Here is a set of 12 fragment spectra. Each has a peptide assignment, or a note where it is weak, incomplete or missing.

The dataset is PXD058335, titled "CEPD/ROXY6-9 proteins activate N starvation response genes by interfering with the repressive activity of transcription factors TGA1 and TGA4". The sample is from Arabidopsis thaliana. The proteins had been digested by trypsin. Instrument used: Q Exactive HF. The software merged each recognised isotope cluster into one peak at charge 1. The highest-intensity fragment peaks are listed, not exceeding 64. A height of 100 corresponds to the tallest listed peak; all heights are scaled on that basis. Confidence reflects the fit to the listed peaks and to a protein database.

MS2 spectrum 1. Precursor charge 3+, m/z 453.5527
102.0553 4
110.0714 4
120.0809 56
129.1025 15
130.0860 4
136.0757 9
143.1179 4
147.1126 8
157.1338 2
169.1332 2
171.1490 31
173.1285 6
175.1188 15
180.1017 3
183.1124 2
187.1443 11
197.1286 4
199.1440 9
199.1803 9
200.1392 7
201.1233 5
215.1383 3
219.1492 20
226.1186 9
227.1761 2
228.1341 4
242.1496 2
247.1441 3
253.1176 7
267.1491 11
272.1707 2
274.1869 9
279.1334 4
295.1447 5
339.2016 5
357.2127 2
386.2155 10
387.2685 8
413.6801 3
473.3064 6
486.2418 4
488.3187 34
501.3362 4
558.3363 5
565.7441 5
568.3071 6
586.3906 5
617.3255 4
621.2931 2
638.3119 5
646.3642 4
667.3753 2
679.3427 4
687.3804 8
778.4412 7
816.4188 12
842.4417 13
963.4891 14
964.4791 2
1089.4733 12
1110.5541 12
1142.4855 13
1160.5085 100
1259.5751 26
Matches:
* VVASFEGNFPNR with a sodium ion in place of a proton (+21.982 Da) (unlocalised): 90%
Observed mass: 1357.636 Da
Ion assignments: y10 (1160.5085) | immonium F (120.0809) | a2 (171.1490) | y11 (1259.5751) | y1 (175.1188) | y9 (1089.4733) | y3 (386.2155) | b2 (199.1440) | b4-H2O (339.2016) | b4 (357.2127) | y11-H2O 2+ (621.2931)

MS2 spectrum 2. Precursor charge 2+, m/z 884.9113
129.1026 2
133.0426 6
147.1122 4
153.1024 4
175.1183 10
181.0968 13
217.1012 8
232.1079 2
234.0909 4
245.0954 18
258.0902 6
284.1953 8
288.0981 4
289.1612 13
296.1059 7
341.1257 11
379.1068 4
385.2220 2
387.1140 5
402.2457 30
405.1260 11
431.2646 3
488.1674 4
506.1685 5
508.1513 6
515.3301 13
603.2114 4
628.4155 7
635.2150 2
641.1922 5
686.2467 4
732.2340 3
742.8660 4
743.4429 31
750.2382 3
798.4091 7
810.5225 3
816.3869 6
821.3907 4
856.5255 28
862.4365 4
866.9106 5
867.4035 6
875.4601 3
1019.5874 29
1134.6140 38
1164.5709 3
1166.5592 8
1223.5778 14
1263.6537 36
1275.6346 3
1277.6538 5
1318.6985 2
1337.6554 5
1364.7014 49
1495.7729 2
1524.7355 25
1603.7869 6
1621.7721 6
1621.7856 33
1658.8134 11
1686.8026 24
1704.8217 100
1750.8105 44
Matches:
* M[Oxidation]PC[Carbamidomethyl]TEDYLS[Formyl]LILNR: 90%
Mods: oxidation on M1, carbamidomethylation on C3 and formylation on S9
Formula: C75H121N19O26S2
Theoretical neutral mass: 1767.8172 Da
Precursor error: -5.1 ppm
Protein: Albumin (ALB, P02769)
Position in protein: 469-482
Taxon: Bos taurus
Observed mass: 1767.808 Da
Ion assignments: y11 (1364.7014) | y9 (1134.6140) | y10 (1263.6537) | y13 (1621.7856) | y6 (743.4429) | y3 (402.2457) | y8 (1019.5874) | y7 (856.5255) | y12 (1524.7355) | b2 (245.0954) | b2-CH4SO (181.0968) | y4 (515.3301) | y2 (289.1612) | b3-CH4SO (341.1257) | b3 (405.1260) | y1 (175.1183) | a2 (217.1012) | y5 (628.4155) | internal PC[Carbamidomethyl] (258.0902) | immonium C(cam) (133.0426) | y13-H2O (1603.7869) | b4 (506.1685) | b3-H2O (387.1140) | internal PC[Carbamidomethyl]TED (603.2114) | b6-CH4SO (686.2467) | b4-H2O (488.1674) | b6 (750.2382) | b6-H2O (732.2340) | b5 (635.2150) | y3-NH3 (385.2220)

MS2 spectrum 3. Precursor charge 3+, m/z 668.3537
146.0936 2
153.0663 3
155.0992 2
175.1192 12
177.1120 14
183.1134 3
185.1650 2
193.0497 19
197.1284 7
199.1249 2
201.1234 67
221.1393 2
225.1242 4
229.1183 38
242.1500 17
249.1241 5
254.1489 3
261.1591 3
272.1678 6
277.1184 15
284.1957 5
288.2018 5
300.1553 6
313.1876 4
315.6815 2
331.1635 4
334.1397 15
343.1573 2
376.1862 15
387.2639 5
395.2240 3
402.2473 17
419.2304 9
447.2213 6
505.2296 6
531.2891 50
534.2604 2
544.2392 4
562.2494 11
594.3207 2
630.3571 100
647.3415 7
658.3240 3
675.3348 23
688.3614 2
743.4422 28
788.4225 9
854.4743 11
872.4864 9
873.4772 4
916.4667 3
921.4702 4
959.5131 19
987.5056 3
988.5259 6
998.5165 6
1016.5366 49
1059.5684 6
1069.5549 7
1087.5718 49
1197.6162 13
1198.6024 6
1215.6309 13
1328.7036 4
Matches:
* DLFEGILQAGST[Formyl]IVENLR: 90%
Mods: formylation on T12
Formula: C88H143N23O30
Theoretical neutral mass: 2002.0371 Da
Precursor error: +1.1 ppm
Observed mass: 2002.039 Da
Ion assignments: y5 (630.3571) | a2 (201.1234) | y4 (531.2891) | y10 (1087.5718) | y9 (1016.5366) | b2 (229.1183) | y6 (743.4422) | b6 (675.3348) | y8 (959.5131) | y3 (402.2473) | internal LQ (242.1500) | internal FEG (334.1397) | b3 (376.1862) | internal FE (277.1184) | y11 (1215.6309) | y11-H2O (1197.6162) | y1 (175.1192) | b5 (562.2494) | y7-H2O (854.4743) | y7 (872.4864) | b7 (788.4225) | a6 (647.3415) | y10-H2O (1069.5549) | internal LFEG (447.2213) | internal EGI (300.1553) | y11-NH3 (1198.6024) | y9-H2O (998.5165) | b4 (505.2296) | internal FE-CO (249.1241) | y2 (288.2018) | internal GIL (284.1957) | internal LQA (313.1876) | y12 (1328.7036) | b5-H2O (544.2392) | b9 (987.5056) | b8 (916.4667) | internal LF (261.1591) | y5 2+ (315.6815)

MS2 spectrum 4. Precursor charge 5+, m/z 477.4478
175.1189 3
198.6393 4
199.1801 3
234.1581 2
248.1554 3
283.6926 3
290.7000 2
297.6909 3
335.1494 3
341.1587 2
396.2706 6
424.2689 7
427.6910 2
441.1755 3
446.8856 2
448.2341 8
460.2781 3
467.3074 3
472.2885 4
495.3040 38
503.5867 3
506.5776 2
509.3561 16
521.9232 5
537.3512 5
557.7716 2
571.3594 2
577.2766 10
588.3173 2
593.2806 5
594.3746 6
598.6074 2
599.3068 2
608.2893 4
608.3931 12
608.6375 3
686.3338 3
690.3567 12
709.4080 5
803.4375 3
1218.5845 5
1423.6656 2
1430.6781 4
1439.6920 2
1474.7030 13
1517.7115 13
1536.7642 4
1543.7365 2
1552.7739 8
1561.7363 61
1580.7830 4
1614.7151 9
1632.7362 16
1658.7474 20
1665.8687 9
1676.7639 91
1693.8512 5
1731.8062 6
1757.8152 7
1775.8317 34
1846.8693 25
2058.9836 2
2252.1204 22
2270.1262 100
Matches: not identified
Observed mass: 2382.203 Da

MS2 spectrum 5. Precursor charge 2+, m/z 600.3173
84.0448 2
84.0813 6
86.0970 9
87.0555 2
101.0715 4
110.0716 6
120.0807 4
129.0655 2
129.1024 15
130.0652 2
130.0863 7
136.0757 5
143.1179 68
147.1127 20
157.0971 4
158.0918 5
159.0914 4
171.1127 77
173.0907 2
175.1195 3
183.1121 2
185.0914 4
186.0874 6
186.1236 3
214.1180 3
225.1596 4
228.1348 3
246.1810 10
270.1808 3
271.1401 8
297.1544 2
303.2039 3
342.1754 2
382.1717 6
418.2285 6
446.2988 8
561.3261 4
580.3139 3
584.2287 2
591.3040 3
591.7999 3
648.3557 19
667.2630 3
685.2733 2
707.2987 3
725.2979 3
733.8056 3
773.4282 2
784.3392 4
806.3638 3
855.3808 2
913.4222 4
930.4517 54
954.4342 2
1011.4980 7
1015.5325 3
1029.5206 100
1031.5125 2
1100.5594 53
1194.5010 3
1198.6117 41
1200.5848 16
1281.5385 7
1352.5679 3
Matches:
* VAVD[Dehydrated]GQSDSIVK: 85%
Mods: dehydration on D4
Formula: C51H86N14O19
Theoretical neutral mass: 1198.6194 Da
Precursor error: +0.6 ppm
Observed mass: 1198.620 Da
Ion assignments: y10 (1029.5206) | b2 (171.1127) | a2 (143.1179) | y9 (930.4517) | y11 (1100.5594) | y1 (147.1127) | y6 (648.3557) | y1-H2O (129.1024) | y2 (246.1810) | immonium L/I (86.0970) | y4 (446.2988) | y1-NH3 (130.0863) | internal VD[Dehydrated]GQ (382.1717) | immonium K-NH3 (84.0813) | internal GQ (186.0874) | internal GQ-CO (158.0918) | y5 (561.3261) | y9-NH3 (913.4222) | immonium Q (101.0715) | b3 (270.1808) | prec-NH3 2+ (591.7999) | immonium Q-NH3 (84.0448)

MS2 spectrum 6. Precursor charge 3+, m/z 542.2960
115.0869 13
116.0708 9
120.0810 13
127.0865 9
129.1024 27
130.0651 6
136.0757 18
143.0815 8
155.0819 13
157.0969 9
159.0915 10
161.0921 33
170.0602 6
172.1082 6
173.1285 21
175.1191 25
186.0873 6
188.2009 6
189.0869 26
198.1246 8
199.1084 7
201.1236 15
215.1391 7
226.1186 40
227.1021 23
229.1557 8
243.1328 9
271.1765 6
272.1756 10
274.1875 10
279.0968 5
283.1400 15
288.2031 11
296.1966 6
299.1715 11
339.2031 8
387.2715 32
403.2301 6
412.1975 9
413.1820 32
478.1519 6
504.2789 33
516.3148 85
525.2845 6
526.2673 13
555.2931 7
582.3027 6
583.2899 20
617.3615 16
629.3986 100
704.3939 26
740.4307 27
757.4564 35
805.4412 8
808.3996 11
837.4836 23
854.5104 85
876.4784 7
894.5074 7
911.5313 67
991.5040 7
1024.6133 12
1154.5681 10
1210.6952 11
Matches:
* TSPQ[Deamidated]WLGPQIEVIR: 80%
* TSPQWLGPQIEVIR isolated at M+1: 15%
Observed mass: 1623.866 Da
Ion assignments (best match): y5 (629.3986) | y4 (516.3148) | y7 (854.5104) | y8 (911.5313) | internal PQ (226.1186) | y6 (757.4564) | a2 (161.0921) | internal PQ[Deamidated]W (413.1820) | y3 (387.2715) | y6-NH3 (740.4307) | b2 (189.0869) | y1 (175.1191) | internal PQ[Deamidated] (227.1021) | y7-NH3 (837.4836) | internal PQ[Deamidated]WLG (583.2899) | internal GPQ (283.1400) | internal GP (155.0819) | internal PQ[Deamidated]WL (526.2673) | y9 (1024.6133) | y2 (288.2031) | y10 (1210.6952) | immonium W (159.0915) | internal GP-CO (127.0865) | internal IE (243.1328) | internal PQI (339.2031) | internal PQ-CO (198.1246) | y8-NH3 (894.5074) | internal PQ[Deamidated]-CO (199.1084) | internal IE-CO (215.1391) | y2-NH3 (271.1765)

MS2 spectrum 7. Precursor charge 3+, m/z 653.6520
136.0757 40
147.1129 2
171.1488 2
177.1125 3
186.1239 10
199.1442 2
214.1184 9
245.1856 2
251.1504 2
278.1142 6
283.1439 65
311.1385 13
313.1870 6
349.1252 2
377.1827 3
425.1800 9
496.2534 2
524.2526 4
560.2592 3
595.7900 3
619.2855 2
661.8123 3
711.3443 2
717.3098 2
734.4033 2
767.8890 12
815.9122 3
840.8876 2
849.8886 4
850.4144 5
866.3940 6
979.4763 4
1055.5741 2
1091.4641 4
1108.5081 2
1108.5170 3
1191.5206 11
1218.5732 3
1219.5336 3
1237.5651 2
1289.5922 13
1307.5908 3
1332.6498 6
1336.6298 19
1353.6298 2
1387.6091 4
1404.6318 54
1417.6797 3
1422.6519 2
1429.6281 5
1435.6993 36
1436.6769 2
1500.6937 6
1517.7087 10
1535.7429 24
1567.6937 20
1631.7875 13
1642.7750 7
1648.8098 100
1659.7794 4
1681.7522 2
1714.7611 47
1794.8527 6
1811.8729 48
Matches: no confident match
Observed mass: 1957.934 Da

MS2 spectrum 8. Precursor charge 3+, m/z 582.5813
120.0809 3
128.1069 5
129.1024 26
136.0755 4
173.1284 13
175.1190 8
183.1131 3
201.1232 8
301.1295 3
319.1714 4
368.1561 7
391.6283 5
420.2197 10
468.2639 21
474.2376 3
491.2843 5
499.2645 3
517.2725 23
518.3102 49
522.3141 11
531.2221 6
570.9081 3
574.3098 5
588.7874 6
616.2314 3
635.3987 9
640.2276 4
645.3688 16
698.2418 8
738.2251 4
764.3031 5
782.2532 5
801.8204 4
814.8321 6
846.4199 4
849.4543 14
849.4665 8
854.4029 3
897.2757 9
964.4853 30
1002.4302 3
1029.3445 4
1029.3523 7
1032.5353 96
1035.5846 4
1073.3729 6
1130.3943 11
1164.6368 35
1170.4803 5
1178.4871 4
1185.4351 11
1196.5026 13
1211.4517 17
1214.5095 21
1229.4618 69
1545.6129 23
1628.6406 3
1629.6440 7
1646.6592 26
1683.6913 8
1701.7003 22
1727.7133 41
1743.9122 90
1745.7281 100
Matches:
* VTSEDPDDGFKPTSGR with a calcium ion in place of two protons (+37.947 Da) (unlocalised): 90%
Observed mass: 1744.722 Da
Ion assignments: prec (1745.7281) | b11 (1229.4618) | y9 (964.4853) | y15 (1646.6592) | y14 (1545.6129) | y5 (517.2725) | y11 (1214.5095) | b11-H2O (1211.4517) | y6 (645.3688) | y8 (849.4543) | y11-H2O (1196.5026) | a2 (173.1284) | y4 (420.2197) | b8 (897.2757) | b2 (201.1232) | y1 (175.1190) | internal PD[Cation:Ca]DGFK (698.2418) | y15-NH3 (1629.6440) | y15-H2O 2+ (814.8321) | b7 (782.2532) | y14-H2O 2+ (764.3031) | y3 (319.1714) | y15-H2O (1628.6406) | y5-H2O (499.2645) | b2-H2O (183.1131) | immonium F (120.0809)

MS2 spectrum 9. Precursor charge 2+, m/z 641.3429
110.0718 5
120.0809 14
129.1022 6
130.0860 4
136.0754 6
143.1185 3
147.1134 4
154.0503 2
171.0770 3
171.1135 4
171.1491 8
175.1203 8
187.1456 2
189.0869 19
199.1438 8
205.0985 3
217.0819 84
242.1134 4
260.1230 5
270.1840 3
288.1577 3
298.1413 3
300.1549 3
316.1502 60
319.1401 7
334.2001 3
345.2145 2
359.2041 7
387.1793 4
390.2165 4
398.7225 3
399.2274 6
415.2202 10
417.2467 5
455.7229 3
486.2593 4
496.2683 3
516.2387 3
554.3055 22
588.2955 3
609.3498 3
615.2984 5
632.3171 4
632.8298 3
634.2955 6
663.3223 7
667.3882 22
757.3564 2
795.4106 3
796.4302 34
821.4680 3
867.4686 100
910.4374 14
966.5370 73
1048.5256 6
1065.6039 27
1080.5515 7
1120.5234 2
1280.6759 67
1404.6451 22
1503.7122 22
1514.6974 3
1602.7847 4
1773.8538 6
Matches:
* SEVVAEIHT[Formyl]LR: 90%
Mods: formylation on T9
Formula: C55H92N16O19
Theoretical neutral mass: 1280.6725 Da
Precursor error: -0.9 ppm
Observed mass: 1280.671 Da
Ion assignments: y7 (867.4686) | b2 (217.0819) | y8 (966.5370) | b3 (316.1502) | y6 (796.4302) | y9 (1065.6039) | y4 (554.3055) | y5 (667.3882) | a2 (189.0869) | b4 (415.2202) | internal VV-CO (171.1491) | internal VV (199.1438) | y1 (175.1203) | y3 (417.2467) | b6 (615.2984) | immonium H (110.0718) | b5 (486.2593) | internal VA (171.1135) | internal VA-CO (143.1185) | internal VAE (300.1549) | a3 (288.1577) | b3-H2O (298.1413) | y6 2+ (398.7225) | prec-NH3 2+ (632.8298) | y5 2+ (334.2001)

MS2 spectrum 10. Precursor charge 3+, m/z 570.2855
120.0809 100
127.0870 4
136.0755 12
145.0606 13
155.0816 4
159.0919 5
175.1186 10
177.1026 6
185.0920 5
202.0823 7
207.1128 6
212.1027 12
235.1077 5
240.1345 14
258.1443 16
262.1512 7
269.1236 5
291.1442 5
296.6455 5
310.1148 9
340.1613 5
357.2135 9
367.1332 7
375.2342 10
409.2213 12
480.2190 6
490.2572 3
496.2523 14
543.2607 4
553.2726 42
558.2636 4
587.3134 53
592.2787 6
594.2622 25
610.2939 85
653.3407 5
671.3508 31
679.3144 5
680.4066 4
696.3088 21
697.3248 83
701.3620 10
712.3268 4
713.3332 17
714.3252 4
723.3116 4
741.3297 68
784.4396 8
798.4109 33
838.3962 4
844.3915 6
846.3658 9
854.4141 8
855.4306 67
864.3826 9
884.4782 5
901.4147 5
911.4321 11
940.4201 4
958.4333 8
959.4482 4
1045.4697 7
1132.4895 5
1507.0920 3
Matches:
* DH[Carbamidomethyl]GINFIGPNPDSIR: 55%
* D[Carbamidomethyl]HGINFIGPNPDSIR: 10%
* [Carbamidomethyl]-DHGINFIGPNPDSIR: 5%
Observed mass: 1707.835 Da
Ion assignments (best match): immonium F (120.0809) | b11 2+ (610.2939) | b6 (741.3297) | y8 (855.4306) | y5 (587.3134) | y7 (798.4109) | b5 (594.2622) | a6 (713.3332) | internal PN (212.1027) | b8 (911.4321) | y1 (175.1186) | y6 (701.3620) | y3 (375.2342) | b2 (310.1148) | b7 (854.4141) | b3 (367.1332) | b4 (480.2190) | internal GPN (269.1236) | internal GP-CO (127.0870) | y8-NH3 (838.3962) | internal GP (155.0816) | y4 (490.2572)

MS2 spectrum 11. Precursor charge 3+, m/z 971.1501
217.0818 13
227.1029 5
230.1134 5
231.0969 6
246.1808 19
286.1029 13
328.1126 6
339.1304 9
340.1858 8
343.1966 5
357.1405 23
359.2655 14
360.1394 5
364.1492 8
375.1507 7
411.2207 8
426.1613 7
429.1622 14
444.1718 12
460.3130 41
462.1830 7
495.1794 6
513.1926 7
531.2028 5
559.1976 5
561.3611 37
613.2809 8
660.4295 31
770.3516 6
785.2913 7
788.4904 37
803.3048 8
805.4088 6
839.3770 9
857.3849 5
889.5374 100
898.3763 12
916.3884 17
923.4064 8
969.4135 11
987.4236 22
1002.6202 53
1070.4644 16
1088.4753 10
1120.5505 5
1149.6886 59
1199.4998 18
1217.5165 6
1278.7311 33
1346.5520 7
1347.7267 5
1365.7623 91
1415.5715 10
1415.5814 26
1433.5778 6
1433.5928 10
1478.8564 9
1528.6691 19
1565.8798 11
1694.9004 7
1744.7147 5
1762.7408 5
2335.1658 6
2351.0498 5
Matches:
* ESSASS[Formyl]PELATEESISEFLTQVTTLVK: 85%
Mods: formylation on S6
Formula: C125H203N29O50
Theoretical neutral mass: 2910.4234 Da
Precursor error: +1.8 ppm
Observed mass: 2910.428 Da
Ion assignments: y8 (889.5374) | y12 (1365.7623) | y10 (1149.6886) | y9 (1002.6202) | y4 (460.3130) | y5 (561.3611) | y7 (788.4904) | y11 (1278.7311) | y6 (660.4295) | b14-H2O (1415.5814) | b4-H2O (357.1405) | b10 (987.4236) | y2 (246.1808) | b15-H2O (1528.6691) | b12-H2O (1199.4998) | b9 (916.3884) | b11-H2O (1070.4644) | internal SS[Formyl]PE (429.1622) | y3 (359.2655) | b3-H2O (286.1029) | b2 (217.0818) | b5-H2O (444.1718) | b9-H2O (898.3763) | y14 (1565.8798) | b10-H2O (969.4135) | b11 (1088.4753) | b14 (1433.5928) | y13 (1478.8564) | internal SEF (364.1492) | b8 (803.3048) | internal PELA (411.2207) | internal PEL (340.1858) | b4 (375.1507) | b8-H2O (785.2913) | b13 (1346.5520) | b5 (462.1830) | internal TE (231.0969) | b12 (1217.5165) | internal TEE (360.1394) | internal LTQ (343.1966) | internal TQ (230.1134) | b6-H2O (559.1976) | internal PE (227.1029) | b17 (1762.7408)

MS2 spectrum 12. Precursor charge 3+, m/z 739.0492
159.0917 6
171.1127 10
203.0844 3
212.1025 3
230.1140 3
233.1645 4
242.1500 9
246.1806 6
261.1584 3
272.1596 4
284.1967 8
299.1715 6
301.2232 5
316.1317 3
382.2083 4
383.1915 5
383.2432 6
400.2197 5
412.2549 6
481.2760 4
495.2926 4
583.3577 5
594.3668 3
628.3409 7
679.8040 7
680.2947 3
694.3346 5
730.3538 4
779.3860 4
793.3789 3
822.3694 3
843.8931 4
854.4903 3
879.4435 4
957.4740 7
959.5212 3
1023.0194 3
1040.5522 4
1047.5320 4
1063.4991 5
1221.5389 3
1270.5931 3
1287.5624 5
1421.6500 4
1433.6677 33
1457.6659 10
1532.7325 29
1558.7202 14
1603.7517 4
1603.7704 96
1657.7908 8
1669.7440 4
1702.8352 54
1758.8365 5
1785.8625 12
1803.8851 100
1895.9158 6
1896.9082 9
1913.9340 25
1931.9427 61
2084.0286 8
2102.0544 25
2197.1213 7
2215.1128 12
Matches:
* LGIQTVAVYS[Formyl]DADRDSLHVK: 85%
Mods: formylation on S10
Formula: C96H155N27O33
Theoretical neutral mass: 2214.1281 Da
Precursor error: -1.0 ppm
Observed mass: 2214.126 Da
Ion assignments: y16 (1803.8851) | y14 (1603.7704) | y17 (1931.9427) | y15 (1702.8352) | y12 (1433.6677) | y13 (1532.7325) | y17-H2O (1913.9340) | y19 (2102.0544) | y16-H2O (1785.8625) | b2 (171.1127) | internal IQ (242.1500) | b3 (284.1967) | y19-H2O (2084.0286) | y17-H2O 2+ (957.4740) | b4 (412.2549) | y3 (383.2432) | y2 (246.1806) | internal GIQ (299.1715) | y5 (583.3577) | internal GIQT (400.2197) | y9 (1040.5522) | internal TVA (272.1596) | b5-H2O (495.2926) | internal QT-H2O (212.1025) | y14-H2O 2+ (793.3789) | internal QT (230.1140) | y18 2+ (1023.0194) | y7 (854.4903) | b6-H2O (594.3668) | y11 (1270.5931)